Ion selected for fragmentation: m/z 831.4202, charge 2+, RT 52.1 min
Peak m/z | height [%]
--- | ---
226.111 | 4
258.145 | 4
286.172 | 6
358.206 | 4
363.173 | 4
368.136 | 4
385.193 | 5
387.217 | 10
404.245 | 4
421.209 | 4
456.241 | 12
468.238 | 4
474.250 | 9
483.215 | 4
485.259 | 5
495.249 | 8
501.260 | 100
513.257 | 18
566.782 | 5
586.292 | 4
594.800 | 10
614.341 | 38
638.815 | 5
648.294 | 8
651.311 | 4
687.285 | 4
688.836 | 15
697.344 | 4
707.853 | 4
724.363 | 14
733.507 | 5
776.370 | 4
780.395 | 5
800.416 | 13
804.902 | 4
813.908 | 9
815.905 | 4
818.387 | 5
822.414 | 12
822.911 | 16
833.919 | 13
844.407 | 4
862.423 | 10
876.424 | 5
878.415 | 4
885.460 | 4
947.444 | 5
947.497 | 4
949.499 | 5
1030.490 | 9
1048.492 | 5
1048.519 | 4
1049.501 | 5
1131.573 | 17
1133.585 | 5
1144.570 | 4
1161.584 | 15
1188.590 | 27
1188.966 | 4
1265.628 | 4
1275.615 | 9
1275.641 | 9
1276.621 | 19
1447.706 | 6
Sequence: TLATSGPSFWLPQEK
Match confidence: secure
Precursor error: -12.2 ppm | Matched intensity: 67% | Bond coverage: 9 of 14 | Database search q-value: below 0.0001 | Neutral mass: 1660.826 Da
Peak identities:
y2-H2O	258.145
b3	286.172
b4	387.217
b5-H2O	456.241
internal-LPQE	468.238
b5	474.250
y4	501.260
b6-H2O	513.257
y10-NH3²⁺	586.292
y10²⁺	594.800
y5	614.341
y12²⁺	688.836
b8-H2O	697.344
y13²⁺	724.363
y6	800.416
p-H2O²⁺	822.414
p-NH3²⁺	822.911
b9-H2O	844.407
b9	862.423
y7	947.497
b10-H2O	1030.490
b10	1048.519
y9	1131.573
a11	1133.585
b11	1161.584
y10	1188.590
y11	1275.641
y13	1447.706

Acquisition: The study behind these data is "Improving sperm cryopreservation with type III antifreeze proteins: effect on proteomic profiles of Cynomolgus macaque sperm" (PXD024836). Cleavage enzyme: trypsin. Instrument of acquisition: timsTOF Pro.